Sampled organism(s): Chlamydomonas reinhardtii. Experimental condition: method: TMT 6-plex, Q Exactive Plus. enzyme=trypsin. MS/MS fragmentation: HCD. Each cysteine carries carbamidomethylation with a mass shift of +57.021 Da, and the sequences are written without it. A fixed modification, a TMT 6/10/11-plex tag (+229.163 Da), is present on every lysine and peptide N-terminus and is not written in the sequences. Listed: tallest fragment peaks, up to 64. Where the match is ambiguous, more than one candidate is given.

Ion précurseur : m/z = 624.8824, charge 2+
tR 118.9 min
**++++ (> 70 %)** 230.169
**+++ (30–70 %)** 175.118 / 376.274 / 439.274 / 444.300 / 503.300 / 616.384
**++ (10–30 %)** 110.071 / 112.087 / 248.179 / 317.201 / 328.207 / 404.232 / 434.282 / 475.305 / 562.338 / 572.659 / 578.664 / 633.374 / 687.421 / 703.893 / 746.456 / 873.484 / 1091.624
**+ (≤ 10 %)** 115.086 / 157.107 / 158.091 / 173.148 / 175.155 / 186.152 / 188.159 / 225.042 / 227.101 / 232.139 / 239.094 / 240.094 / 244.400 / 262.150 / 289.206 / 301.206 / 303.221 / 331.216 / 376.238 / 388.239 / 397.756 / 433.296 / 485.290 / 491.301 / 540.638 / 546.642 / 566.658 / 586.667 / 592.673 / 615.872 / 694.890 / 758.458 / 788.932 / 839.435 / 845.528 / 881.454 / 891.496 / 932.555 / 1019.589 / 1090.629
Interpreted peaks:
mz,ion
376.274,y1 +K
491.301,y2 +D
562.338,y3 +A
633.374,y4 +A
746.456,y5 +I
845.528,y6 +V
932.555,y7 +S
317.201,b1 +S
404.232,b2 +S
503.300,b3 +V
616.384,b4 +I
687.421,b5 +A
758.458,b6 +A
873.484,b7 +D
485.290,b3-H2O
289.206,a1
376.238,a2
475.305,a3
615.872,prec-H2O++
230.169,whole tag
Top hit: SSVIAADK
Posterior probability: 0.99
Mods: only the fixed ones
Calculated monoisotopic mass: 1247.7491 Da
Intensity explained: 50%
Bonds covered: 7 of 7
Source protein: RIB72 protein (CHLRE_02g091700v5, Q8LKK4)
Residues: 575-582
Protein's organism: Chlamydomonas reinhardtii
Precursor neutral mass: 1247.750 Da
Stretches of unproven order: none